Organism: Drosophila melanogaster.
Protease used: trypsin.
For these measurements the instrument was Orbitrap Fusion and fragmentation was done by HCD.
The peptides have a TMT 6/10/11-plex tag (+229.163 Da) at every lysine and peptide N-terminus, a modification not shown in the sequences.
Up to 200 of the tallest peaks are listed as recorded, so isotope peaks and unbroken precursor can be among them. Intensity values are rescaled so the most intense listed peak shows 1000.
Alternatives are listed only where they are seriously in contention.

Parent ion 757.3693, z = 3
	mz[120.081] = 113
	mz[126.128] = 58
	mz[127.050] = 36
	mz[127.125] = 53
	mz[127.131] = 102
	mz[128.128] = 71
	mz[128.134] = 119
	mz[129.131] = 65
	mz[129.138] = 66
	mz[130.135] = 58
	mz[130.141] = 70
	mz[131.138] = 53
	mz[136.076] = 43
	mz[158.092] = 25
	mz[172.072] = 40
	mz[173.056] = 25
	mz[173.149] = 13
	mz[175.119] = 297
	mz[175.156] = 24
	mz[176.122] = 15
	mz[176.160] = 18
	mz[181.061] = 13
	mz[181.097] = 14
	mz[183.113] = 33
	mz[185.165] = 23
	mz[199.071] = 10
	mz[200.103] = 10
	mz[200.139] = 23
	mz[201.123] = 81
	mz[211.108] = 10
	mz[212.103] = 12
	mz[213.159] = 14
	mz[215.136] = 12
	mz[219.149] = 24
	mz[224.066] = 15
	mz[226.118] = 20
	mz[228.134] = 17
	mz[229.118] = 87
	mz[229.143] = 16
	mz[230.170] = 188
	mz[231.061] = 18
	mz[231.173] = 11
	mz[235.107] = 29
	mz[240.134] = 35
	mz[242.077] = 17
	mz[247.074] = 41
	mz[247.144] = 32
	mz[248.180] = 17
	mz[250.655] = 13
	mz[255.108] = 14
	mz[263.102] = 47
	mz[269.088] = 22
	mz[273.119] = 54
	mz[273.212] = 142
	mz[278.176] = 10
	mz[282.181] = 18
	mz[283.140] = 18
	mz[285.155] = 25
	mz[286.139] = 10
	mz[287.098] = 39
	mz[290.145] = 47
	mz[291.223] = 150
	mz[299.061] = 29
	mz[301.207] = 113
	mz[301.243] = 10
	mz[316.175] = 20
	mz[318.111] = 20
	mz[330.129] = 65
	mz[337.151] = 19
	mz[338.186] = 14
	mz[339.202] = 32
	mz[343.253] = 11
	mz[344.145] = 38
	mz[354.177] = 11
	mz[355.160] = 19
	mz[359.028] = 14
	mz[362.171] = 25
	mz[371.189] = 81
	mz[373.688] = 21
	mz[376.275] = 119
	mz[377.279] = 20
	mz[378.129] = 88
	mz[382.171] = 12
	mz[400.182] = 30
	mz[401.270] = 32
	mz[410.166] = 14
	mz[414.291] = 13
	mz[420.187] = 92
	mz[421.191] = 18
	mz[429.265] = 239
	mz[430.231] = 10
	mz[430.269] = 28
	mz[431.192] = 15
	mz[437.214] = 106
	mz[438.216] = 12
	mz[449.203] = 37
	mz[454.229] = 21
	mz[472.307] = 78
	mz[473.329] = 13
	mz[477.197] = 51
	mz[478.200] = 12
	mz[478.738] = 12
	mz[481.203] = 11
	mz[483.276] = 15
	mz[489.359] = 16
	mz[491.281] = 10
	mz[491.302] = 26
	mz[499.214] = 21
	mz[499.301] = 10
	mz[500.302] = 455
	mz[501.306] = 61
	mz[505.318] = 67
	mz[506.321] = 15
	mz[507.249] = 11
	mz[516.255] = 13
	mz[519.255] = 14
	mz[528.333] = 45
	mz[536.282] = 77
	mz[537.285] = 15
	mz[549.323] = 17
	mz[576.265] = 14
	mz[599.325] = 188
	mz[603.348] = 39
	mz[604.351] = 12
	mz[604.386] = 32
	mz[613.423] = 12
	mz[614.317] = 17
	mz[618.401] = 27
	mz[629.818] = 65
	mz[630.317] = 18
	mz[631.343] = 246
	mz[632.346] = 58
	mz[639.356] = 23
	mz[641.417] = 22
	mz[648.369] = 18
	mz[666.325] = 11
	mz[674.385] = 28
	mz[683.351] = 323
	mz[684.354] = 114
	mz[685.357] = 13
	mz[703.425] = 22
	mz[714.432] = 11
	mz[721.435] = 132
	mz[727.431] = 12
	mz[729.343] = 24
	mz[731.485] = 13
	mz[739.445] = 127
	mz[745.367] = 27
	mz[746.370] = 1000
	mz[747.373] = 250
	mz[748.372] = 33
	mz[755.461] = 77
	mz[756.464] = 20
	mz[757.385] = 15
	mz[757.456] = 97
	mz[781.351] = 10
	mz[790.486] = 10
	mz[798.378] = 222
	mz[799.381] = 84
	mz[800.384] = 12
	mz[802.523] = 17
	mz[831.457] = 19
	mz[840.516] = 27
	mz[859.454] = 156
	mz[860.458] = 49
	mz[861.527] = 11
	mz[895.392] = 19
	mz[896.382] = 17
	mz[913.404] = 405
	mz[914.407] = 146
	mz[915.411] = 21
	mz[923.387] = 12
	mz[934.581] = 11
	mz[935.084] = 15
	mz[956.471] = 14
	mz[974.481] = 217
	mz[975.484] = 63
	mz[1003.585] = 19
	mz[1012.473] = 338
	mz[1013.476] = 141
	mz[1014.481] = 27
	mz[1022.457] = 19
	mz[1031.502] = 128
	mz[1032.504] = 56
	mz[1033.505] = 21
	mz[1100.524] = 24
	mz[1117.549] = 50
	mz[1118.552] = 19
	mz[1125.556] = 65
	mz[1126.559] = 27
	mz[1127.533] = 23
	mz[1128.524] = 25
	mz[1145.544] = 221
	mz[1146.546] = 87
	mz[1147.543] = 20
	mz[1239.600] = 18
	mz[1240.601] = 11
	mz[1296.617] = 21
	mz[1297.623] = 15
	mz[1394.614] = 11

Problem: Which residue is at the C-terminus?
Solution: Arginine (R).

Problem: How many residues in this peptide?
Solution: 18 residues long.

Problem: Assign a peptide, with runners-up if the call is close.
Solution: AQAMDLDGNLVDDFVFDR
Confidence: high, 99%

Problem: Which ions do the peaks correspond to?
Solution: 746.370 b5; 500.302 b3; 913.404 y7; 1012.473 y8; 683.351 y5; 175.119 y1; 747.373 b5 M+1; 631.343 b4; 429.265 b2; 798.378 y6; 1145.544 b9; 974.481 b7; 230.170 tag ion; 859.454 b6; 914.407 y7 M+1; 273.212 a1; 1013.476 y8 M+1; 1031.502 b8; 128.134 tag reporter; 684.354 y5 M+1; 301.207 b1; 120.081 imm F; 437.214 y3; 127.131 tag reporter; 420.187 y3-NH3; 378.129 int DDF; 1146.546 b9 M+1; 229.118 int DL; 799.381 y6 M+1; 201.123 int DL-CO; 472.307 a3; 536.282 y4; 128.128 tag reporter; 130.141 tag reporter; 129.138 tag reporter; 330.129 int VDD; 129.131 tag reporter; 1125.556 y9; 975.484 b7 M+1; 501.306 b3 M+1; 130.135 tag reporter; 126.128 tag reporter; 632.346 b4 M+1; 1032.504 b8 M+1; 273.119 y2-NH3; 131.138 tag reporter; 127.125 tag reporter; 477.197 int VDDF; 1117.549 a9; 860.458 b6 M+1; 263.102 int DF; 290.145 y2; 247.074 int MD; 172.072 int GN; 287.098 int DGN; 603.348 a4; 344.145 int DLD; 748.372 b5 M+2; 401.270 a2; 247.144 int FV; 400.182 int LDGN; 235.107 int DF-CO; 430.269 b2 M+1; 1126.559 y9 M+1; 1014.481 y8 M+2; 173.056 int DG; 285.155 int GNL; 1128.524 b9-NH3; 158.092 y1-NH3; 362.171 int DFV; 729.343 b5-NH3; 219.149 int FV-CO; 185.165 int LV-CO; 200.139 int NL-CO; 1127.533 b9-H2O; 915.411 y7 M+2; 1296.617 y11; 1033.505 b8 M+2; 1147.543 b9 M+2; 318.111 int AMD; 1118.552 a9 M+1; 831.457 a6; 895.392 y7-H2O; 231.061 int DD; 1239.600 y10; 421.191 y3-NH3 M+1; 228.134 int NL; 614.317 b4-NH3; 896.382 y7-NH3; 537.285 y4 M+1; 1297.623 y11 M+1; 176.122 y1 M+1; 431.192 int AMDL; 483.276 b3-NH3; 519.255 y4-NH3; 956.471 b7-H2O; 213.159 int LV; 685.357 y5 M+2; 800.384 y6 M+2; 604.351 a4 M+1; 478.200 int VDDF M+1; 438.216 y3 M+1; 231.173 tag ion M+1; 1240.601 y10 M+1; 1394.614 y12-NH3; 666.325 y5-NH3; 781.351 y6-NH3; 200.103 int QA; 286.139 int LDG

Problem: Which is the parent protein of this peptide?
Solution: L-2-hydroxyglutarate dehydrogenase, mitochondrial (L2HGDH, Q9VJ28), residues 394 to 411.

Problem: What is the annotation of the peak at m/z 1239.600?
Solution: The annotation at m/z 1239.600 is y10, which stands for the last 10 residues (NLVDDFVFDR), charge 1+.

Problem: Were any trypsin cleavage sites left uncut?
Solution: Zero.

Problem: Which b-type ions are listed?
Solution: b1, b2, b3, b4, b5, b6, b7, b8 and b9.